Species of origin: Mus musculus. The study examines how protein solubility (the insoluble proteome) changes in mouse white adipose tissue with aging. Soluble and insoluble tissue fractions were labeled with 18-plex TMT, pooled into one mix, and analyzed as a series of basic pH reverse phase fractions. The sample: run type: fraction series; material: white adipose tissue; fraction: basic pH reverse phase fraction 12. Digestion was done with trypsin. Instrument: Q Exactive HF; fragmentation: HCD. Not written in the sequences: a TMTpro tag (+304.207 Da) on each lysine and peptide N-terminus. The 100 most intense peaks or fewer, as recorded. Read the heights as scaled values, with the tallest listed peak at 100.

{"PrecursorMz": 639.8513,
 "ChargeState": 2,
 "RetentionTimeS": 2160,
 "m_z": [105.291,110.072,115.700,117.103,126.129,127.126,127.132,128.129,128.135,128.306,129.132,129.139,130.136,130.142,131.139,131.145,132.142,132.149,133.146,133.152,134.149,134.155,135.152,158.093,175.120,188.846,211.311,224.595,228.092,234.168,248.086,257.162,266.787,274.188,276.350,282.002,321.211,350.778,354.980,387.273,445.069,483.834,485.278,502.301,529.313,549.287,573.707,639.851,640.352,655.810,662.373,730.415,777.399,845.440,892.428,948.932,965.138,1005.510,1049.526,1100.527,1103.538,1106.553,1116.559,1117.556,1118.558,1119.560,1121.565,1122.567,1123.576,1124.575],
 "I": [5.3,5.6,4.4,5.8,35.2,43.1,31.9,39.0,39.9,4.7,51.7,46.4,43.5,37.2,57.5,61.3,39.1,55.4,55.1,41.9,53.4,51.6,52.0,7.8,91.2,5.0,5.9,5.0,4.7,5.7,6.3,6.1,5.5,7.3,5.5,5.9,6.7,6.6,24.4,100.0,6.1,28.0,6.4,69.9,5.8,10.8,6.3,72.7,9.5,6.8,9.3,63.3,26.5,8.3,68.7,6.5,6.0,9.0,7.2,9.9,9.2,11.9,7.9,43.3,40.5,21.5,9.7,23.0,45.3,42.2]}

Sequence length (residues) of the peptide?
It contains 8 residues.

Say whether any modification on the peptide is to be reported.
No, there is none to report.

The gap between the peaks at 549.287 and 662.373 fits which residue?
Spacing 113.086 -> leucine or isoleucine (L/I), residue mass 113.084.

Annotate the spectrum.
175.12,y1
274.19,y2
387.27,y3
502.30,y4
730.42,y6
845.44,y7
549.29,b2
662.37,b3
777.40,b4
892.43,b5
1005.51,b6
158.09,y1-NH3
257.16,y2-NH3
485.28,y4-NH3
639.85,prec 2+
126.13,tag reporter
127.13,tag reporter
127.13,tag reporter
128.13,tag reporter
128.14,tag reporter
129.13,tag reporter
129.14,tag reporter
130.14,tag reporter
130.14,tag reporter
131.14,tag reporter
131.15,tag reporter
132.14,tag reporter
132.15,tag reporter
133.15,tag reporter
133.15,tag reporter
134.15,tag reporter
134.16,tag reporter
135.15,tag reporter
640.35,prec 2+ 13C

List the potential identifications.
- EDLDDLVR: very high

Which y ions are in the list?
y1, y2, y3, y4, y6 and y7.